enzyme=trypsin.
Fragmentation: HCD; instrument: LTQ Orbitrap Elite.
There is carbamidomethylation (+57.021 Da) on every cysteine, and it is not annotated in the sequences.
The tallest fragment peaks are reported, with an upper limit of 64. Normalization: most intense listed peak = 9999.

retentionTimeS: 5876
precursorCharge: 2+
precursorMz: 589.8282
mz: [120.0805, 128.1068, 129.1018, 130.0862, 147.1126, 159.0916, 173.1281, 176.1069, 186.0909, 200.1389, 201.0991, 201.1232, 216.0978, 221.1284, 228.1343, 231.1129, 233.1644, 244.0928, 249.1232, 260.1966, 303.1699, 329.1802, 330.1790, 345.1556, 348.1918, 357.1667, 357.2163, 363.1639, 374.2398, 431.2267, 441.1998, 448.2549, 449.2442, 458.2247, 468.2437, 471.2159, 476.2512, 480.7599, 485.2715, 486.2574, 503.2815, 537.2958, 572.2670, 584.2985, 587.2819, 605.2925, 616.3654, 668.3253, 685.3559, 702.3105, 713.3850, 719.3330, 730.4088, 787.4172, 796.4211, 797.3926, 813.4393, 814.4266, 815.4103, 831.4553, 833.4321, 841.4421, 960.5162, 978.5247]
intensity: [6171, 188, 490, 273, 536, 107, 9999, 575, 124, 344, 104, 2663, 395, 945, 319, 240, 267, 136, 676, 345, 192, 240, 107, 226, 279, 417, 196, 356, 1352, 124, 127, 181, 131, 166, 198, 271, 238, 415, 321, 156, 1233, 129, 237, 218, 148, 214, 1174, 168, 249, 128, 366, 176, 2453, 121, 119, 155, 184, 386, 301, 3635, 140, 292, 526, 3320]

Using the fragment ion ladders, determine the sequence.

Neutral precursor mass: 1177.642 Da, from m/z 589.8282 at charge 2+.

y ladder, starting at 19.018 for water plus a proton, read from the C-terminus:
y1 147.1126: +128.0948 = K
y2 260.1966: +113.0840 = L/I
y3 374.2398: +114.0432 = N
y4 503.2815: +129.0417 = E
y5 616.3654: +113.0839 = L/I
y6 730.4088: +114.0434 = N
y7 831.4553: +101.0465 = T
y8 978.5247: +147.0694 = F
Subtract the last y ion from the whole peptide (MH+): 200.12 = a gap, perhaps L/I + S, or T + V

Stepping through the b ions from the N-terminus, beginning from a proton (1.007):
b2 201.1232: +200.1159 = a gap, perhaps L/I + S, or T + V
b3 348.1918: +147.0686 = F

From these steps alone: (200.1159 Da)FTNLENLK. Any L could be I.

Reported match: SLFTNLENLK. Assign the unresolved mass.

The gap of 200.1159 is SL, calculated 200.116.
Its calculated mass is 1177.634 Da, and the precursor gives 1177.642.

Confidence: probable, 90%
Explained peaks: y1 at 147.1126, y2 at 260.1966, y3 at 374.2398, y4 at 503.2815, y5 at 616.3654, y6 at 730.4088, y7 at 831.4553, y8 at 978.5247, b2 at 201.1232, b3 at 348.1918, y1-H2O at 129.1018, y1-NH3 at 130.0862, y3-NH3 at 357.2163, y4-H2O at 485.2715, y4-NH3 at 486.2574, y6-NH3 at 713.3850, y7-H2O at 813.4393, y7-NH3 at 814.4266, y8-H2O at 960.5162, y8-H2O 2+ at 480.7599, b3-H2O at 330.1790, b4-H2O at 431.2267, a2 at 173.1281, NL-CO internal at 200.1389, TN internal at 216.0978, FT-CO internal at 221.1284, NL internal at 228.1343, FT-H2O internal at 231.1129, EN internal at 244.0928, FT internal at 249.1232, TNL internal at 329.1802, FTN-H2O internal at 345.1556, FTN internal at 363.1639, TNLE internal at 458.2247, NLEN internal at 471.2159, LFTN internal at 476.2512, Imm-F at 120.0805